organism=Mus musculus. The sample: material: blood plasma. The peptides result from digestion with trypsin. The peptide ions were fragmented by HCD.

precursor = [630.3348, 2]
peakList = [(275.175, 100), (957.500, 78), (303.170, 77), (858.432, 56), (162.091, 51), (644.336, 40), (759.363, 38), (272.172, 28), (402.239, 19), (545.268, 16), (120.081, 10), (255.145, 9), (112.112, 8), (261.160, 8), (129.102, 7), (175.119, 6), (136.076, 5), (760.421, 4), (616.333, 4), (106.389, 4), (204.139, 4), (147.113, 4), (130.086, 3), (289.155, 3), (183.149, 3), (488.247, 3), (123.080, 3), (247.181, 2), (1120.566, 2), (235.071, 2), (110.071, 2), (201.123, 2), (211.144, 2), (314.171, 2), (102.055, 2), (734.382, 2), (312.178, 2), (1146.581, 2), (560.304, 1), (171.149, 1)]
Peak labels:
- y(1), 175.119
- y(2), 272.172
- y(4), 488.247
- y(5), 545.268
- y(6), 644.336
- y(7), 759.363
- y(8), 858.432
- y(9), 957.500
- y(10), 1120.566
- b(2), 303.170
- b(3), 402.239
- b(5), 616.333
- y(2)-NH3, 255.145
- a(1), 112.112
- a(2), 275.175
- int VVD, 314.171
- immonium E, 102.055
- immonium Y, 136.076
Possible sequences:
1. [+26.0157]-IYVVDVGSEPR - 80%
Neutral mass: 1258.655 Da